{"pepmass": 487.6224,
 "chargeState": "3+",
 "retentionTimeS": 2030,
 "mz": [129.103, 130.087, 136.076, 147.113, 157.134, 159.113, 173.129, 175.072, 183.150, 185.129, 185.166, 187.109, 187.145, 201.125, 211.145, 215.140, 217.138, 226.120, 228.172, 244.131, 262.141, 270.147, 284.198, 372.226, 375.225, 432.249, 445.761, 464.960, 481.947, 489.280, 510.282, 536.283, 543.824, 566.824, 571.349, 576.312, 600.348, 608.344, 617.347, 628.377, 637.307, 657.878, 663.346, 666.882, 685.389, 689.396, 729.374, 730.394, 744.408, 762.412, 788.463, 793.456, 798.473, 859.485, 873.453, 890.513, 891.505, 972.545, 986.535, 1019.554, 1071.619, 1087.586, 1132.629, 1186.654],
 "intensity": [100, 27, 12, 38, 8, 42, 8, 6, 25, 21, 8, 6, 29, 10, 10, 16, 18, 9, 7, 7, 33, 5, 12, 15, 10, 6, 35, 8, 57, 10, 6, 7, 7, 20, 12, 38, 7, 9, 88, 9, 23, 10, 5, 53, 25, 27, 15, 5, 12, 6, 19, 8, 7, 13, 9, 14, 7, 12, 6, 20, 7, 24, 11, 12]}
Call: KVTLEYRPVIDK
Confidence: 0.99
Elemental formula: C67H113N17O19
Explained intensity: 55%
Bonds covered: 9 of 11
Source protein: Succinate dehydrogenase [ubiquinone] flavoprotein subunit, mitochondrial (SDHA, P31040)
Position in protein: 636-647
Residues the ladder does not order: Y6-R7, P8-V9
Identified fragments: 129.103 y1-H2O, 130.087 y1-NH3, 136.076 Y immonium, 147.113 y1, 173.129 int(VT-CO), 187.145 int(TL-CO), 201.125 int(VT), 211.145 b2-NH3, 215.140 int(TL), 228.172 b2, 244.131 y2-H2O, 262.141 y2, 375.225 y3, 445.761 b7 2+, 481.947 p-NH3 3+, 510.282 y8 2+, 543.824 b9 2+, 566.824 y9 2+, 571.349 b5, 608.344 y10-H2O 2+, 617.347 y10 2+, 657.878 b11 2+, 666.882 y11 2+, 890.513 b7, 1019.554 y8

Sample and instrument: The sample was taken from Homo sapiens. Fragment ions were generated by HCD.